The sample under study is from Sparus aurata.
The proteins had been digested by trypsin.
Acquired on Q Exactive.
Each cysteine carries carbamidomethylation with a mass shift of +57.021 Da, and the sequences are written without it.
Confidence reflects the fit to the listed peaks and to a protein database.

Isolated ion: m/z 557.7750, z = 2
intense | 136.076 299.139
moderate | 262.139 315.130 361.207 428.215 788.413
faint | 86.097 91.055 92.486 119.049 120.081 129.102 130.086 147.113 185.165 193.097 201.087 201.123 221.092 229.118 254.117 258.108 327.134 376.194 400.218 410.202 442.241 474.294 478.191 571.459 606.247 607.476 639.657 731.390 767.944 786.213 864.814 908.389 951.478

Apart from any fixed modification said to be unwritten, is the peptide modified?
The answer is no.

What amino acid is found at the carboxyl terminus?
K (lysine).

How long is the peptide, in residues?
10 residues in total.

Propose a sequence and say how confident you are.
YYGGAEIVDK
Posterior probability: 0.99

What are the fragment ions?
147.11  y1
262.14  y2
361.21  y3
474.29  y4
731.39  y7
788.41  y8
951.48  y9
327.13  b2
129.10  y1-H2O
130.09  y1-NH3
299.14  a2
193.10  int YG-CO
201.09  int AE
221.09  int YG
258.11  int GAE
315.13  int GGAE
86.10  imm. L/I
136.08  imm. Y

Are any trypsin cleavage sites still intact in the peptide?
Zero.